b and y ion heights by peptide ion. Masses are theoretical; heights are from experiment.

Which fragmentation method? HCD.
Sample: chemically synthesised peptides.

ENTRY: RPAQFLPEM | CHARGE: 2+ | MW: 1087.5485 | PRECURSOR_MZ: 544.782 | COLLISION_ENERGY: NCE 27
#mz,int [%],Ion
150.058,11,y1
254.161,1,b2
279.101,3,y2
300.666,2,b5 2+
325.198,1,b3
357.208,6,b6 2+
376.154,62,y3
405.735,4,b7 2+
453.257,3,b4
470.256,1,b8 2+
489.238,2,y4
600.325,15,b5
713.409,100,b6
939.505,19,b8

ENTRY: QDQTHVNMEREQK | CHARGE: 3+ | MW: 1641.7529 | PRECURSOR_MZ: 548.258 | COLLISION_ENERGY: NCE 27
#mz,int [%],Ion
147.113,18,y1
244.093,30,b2
275.171,38,y2
280.661,11,y4 2+
305.633,2,b5 2+
372.151,3,b3
410.703,7,y6 2+
412.188,7,b7 2+
467.724,33,y7 2+
473.199,2,b4
517.258,51,y8 2+
560.315,9,y4
585.788,86,y9 2+
610.258,7,b5
620.280,2,b10 2+
636.312,73,y10 2+
684.802,31,b11 2+
689.358,13,y5
700.341,98,y11 2+
709.326,4,b6
748.831,24,b12 2+
757.854,100,y12 2+
820.398,14,y6
934.441,34,y7
1033.510,8,y8

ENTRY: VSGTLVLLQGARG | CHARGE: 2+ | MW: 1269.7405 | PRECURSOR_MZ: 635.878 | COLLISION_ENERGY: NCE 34
#mz,int [%],Ion
187.108,16,b2
232.140,4,y2
244.129,3,b3
303.178,3,y3
345.177,11,b4
360.199,26,y4
407.251,1,y8 2+
458.261,19,b5
488.258,33,y5
557.329,4,b6
601.342,56,y6
670.413,2,b7
714.426,100,y7
813.494,78,y8
926.578,33,y9
1027.626,7,y10
1084.647,23,y11
1171.679,18,y12

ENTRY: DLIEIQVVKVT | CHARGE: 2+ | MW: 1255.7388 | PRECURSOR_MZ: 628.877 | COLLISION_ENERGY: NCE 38
#mz,int [%],Ion
120.066,14,y1
219.134,16,y2
229.118,100,b2
337.216,1,y6 2+
342.202,43,b3
347.229,47,y3
393.758,1,y7 2+
446.297,17,y4
471.245,42,b4
545.366,8,y5
584.329,10,b5
673.424,9,y6
712.388,5,b6
786.508,9,y7
811.456,8,b7
915.551,10,y8
1028.635,3,y9
1137.688,1,b10

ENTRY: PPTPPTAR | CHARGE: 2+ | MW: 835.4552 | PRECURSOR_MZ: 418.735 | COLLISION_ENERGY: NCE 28
#mz,int [%],Ion
175.119,19,y1
195.113,16,b2
271.158,93,y5 2+
296.160,25,b3
321.682,9,y6 2+
370.208,96,y7 2+
444.257,20,y4
541.309,100,y5
642.357,41,y6
739.410,89,y7

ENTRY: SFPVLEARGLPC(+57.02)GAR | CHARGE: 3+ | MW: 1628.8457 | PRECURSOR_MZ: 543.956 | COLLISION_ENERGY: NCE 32
#mz,int [%],Ion
175.119,3,y1
235.108,6,b2
280.634,2,y5 2+
303.178,1,y3
332.160,1,b3
431.229,1,b4
443.737,1,y8 2+
463.208,1,y4
479.256,12,y9 2+
479.261,12,b9 2+
543.777,14,y10 2+
544.313,18,b5
560.261,5,y5
600.319,62,y11 2+
649.854,29,y12 2+
664.345,1,b12 2+
673.345,1,y6
673.356,1,b6
698.380,100,y13 2+
730.366,3,y7
771.914,1,y14 2+